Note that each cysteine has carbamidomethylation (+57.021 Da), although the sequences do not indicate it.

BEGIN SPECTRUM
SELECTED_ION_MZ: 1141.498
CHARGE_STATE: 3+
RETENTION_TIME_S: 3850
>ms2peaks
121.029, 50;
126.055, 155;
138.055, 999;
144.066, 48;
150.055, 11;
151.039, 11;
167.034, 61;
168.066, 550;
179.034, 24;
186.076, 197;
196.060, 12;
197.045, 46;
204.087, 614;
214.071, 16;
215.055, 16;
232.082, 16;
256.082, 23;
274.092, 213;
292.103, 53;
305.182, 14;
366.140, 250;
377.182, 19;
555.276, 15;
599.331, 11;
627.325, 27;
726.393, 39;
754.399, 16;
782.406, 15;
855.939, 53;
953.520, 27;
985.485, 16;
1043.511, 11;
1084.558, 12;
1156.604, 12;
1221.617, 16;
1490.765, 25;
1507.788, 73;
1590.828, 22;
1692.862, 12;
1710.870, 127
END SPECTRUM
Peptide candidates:
1) TFQIHVN[Glycan:HexNAc4Hex5NeuAc1]ISYTGK selected as M+1 - 90%
Modifications: an N-glycan of composition HexNAc4Hex5NeuAc1 on N7; Chemical formula: C142H225N23O73; Calculated mass: 3420.4601 Da; Explained intensity: 86%; Residues whose order the peaks leave open: T1-Q3, I4-H5, N7-I8, S9-Y10, T11-K13
Assigned peaks:
305.18 y3 +TGK
555.28 y5 +SY
782.41 y7 +NI
377.18 b3 +TFQ
627.33 b5 +IH
726.39 b6 +V
953.52 b8 +NI
599.33 a5
138.06 HexNAc fragment
144.07 HexNAc fragment
168.07 HexNAc-2H2O
186.08 HexNAc-H2O
204.09 HexNAc
274.09 NeuAc-H2O
292.10 NeuAc
366.14 HexHexNAc
754.40 Y0^2
855.94 Y1^2
1507.79 Y0
1710.87 Y1

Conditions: Digestion: trypsin. Mass spectrometer: Q Exactive. Fragmentation method: HCD.